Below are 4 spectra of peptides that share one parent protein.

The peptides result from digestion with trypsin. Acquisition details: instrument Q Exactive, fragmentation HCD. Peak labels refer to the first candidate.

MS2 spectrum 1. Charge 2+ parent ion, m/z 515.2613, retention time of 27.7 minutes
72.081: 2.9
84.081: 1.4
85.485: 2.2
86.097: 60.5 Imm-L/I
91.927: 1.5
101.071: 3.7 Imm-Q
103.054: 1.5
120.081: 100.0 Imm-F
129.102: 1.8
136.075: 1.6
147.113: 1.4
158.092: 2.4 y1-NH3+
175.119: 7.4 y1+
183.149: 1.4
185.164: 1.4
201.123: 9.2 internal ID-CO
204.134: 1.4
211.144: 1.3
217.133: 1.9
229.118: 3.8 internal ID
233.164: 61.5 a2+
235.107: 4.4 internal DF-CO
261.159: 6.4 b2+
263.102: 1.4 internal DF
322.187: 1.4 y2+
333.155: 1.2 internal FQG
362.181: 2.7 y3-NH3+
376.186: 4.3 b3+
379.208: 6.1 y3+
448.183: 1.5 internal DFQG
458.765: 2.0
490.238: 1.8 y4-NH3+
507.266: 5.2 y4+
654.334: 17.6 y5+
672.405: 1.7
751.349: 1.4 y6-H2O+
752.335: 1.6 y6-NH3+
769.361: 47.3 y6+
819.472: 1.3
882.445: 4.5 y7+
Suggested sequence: FIDFQGFR
Confidence: almost certain, 99%
Close rivals: nothing close

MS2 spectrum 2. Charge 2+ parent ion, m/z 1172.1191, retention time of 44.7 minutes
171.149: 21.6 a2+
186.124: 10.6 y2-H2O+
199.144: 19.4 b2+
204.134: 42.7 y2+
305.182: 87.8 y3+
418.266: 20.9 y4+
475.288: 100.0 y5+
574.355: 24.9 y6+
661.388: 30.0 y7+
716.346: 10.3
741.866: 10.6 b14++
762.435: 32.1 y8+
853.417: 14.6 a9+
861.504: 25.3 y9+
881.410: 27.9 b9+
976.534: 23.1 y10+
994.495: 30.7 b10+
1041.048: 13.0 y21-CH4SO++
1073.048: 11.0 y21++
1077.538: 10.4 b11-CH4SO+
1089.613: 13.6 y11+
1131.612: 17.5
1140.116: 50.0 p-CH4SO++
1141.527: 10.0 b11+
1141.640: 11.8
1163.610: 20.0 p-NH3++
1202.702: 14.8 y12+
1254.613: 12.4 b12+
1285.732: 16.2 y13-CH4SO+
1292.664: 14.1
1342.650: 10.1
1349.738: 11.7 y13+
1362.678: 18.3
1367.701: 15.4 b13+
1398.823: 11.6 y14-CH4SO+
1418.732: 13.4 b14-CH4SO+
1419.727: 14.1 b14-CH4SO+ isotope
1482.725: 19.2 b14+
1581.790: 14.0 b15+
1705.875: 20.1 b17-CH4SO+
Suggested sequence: VVTGGTDNHLM(+15.99)LLDVTSVGLTGK
Confidence: almost certain, 99%
Close rivals: nothing close

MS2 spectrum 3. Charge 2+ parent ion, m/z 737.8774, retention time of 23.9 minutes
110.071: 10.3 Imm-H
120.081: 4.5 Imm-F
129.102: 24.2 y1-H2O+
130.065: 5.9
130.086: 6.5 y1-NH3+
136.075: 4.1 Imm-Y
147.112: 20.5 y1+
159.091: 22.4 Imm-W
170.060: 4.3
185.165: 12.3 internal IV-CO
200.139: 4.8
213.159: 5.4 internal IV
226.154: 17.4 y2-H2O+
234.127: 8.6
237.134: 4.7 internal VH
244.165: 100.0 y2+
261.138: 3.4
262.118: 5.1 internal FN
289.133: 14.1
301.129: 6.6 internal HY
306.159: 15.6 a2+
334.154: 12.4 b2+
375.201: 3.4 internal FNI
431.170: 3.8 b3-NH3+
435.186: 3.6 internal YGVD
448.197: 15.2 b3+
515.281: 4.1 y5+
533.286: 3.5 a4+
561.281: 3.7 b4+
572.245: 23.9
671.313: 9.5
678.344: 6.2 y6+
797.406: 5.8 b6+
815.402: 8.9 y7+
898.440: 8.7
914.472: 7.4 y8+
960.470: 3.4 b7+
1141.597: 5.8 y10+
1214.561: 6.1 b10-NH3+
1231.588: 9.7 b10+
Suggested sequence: WFNIVHYGVDPK
Confidence: almost certain, 99%
Close rivals: nothing close

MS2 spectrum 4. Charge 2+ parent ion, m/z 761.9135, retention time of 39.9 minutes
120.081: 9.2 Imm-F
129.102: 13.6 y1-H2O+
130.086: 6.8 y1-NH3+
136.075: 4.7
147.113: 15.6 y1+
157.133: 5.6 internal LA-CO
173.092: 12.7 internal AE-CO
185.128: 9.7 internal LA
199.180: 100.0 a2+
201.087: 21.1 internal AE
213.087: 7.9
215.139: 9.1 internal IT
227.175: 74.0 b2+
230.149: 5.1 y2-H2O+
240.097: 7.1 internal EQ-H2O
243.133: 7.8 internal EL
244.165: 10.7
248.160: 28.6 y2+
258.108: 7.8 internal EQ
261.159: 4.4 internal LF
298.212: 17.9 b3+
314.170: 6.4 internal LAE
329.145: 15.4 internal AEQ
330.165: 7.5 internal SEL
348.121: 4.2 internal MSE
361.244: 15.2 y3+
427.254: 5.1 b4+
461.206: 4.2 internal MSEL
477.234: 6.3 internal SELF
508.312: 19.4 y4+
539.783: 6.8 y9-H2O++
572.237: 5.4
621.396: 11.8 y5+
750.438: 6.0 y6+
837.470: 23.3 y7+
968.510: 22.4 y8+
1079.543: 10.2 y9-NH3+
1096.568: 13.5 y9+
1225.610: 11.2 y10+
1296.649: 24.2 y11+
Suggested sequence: LLAEQMSELFITK
Confidence: almost certain, 99%
Close rivals: nothing close

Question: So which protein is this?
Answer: Serine hydroxymethyltransferase (glyA, B5Y8G6, Coprothermobacter proteolyticus).

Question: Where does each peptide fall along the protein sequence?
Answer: WFNIVHYGVDPK (137-148), FIDFQGFR (179-186), VVTGGTDNHLMLLDVTSVGLTGK (305-327), LLAEQMSELFITK (377-389).

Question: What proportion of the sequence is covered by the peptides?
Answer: They account for 56 of the protein's 415 residues (13%).